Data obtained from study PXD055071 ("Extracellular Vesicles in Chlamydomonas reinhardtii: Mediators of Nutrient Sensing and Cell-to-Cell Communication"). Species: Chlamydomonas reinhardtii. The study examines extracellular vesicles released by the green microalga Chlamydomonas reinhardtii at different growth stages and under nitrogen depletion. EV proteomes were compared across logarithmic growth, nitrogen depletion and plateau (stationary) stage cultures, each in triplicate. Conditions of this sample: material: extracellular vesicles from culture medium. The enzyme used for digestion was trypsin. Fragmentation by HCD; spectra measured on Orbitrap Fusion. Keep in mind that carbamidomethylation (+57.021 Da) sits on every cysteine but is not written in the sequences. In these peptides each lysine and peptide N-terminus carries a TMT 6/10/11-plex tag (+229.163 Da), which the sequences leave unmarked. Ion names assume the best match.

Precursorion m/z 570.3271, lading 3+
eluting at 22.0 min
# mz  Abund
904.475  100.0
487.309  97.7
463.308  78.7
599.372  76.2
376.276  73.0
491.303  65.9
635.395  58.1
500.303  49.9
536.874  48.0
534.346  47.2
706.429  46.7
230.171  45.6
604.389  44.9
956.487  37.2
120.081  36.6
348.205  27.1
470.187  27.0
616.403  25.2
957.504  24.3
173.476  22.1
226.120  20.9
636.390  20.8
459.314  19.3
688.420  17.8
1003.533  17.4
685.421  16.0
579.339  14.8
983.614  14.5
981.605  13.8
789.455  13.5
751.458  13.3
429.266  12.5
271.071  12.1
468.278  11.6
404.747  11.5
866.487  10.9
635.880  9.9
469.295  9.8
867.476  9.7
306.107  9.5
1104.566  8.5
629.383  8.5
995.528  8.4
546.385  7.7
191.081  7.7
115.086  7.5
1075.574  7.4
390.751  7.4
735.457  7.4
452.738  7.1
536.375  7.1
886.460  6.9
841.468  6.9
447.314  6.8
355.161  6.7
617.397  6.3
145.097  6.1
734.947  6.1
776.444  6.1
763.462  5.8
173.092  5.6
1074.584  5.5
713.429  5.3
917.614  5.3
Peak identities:
y1: 376.276
y2: 463.308
y3: 534.346
y4: 635.395
y5: 706.429
b2: 429.266
b3: 500.303
b4: 599.372
b5: 789.455
b6: 904.475
b7: 1003.533
b8: 1074.584
y5-H2O: 688.420
b6-H2O: 886.460
internal AT-CO: 145.097
internal AT: 173.092
internal W[+3.9949]D: 306.107
whole tag: 230.171
Top candidate: QAAVW[+3.9949]DVATASK
Reliability: 0.90
Chemical formula: C70[13C]8H127N17[15N]2O23 | Calculated mass: 1707.9561 Da | Mass error: +2.0 ppm | Intensity explained: 45% | Bond coverage: 10 of 11 | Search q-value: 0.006 | Protein: Ion transport domain-containing protein (CHLRE_10g434600v5, A0A2K3DA34) | Species: Chlamydomonas reinhardtii | Neutral mass: 1707.959 Da | Residues the ladder does not order: Q1-A2